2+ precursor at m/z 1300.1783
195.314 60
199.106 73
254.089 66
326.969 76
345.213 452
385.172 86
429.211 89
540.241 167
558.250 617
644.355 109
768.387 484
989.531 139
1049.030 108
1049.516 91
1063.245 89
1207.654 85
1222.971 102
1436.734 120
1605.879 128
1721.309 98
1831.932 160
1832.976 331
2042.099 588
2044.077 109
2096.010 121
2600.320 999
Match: ADGGKEPLPEGIFWLLMTGEIPTK
Assignment confidence: 0.90
Share of listed intensity explained: 51%; Cleavages seen: 7 of 23; Protein match: Citrate synthase (NEMVEDRAFT_v1g82156, A7RI62); Observed mass: 2598.342 Da
Marked peaks: 345.21 y3; 644.36 y6; 989.53 y9; 1605.88 y14; 2042.10 y18; 429.21 b5; 558.25 b6; 768.39 b8; 540.24 b6-H2O; 199.11 int(PT)

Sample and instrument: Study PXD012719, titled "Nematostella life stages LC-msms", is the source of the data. organism=Nematostella vectensis. Protease: trypsin. The instrument used was Q Exactive. Multiply charged fragments may be listed at their singly charged m/z, since the data were charge-deconvoluted.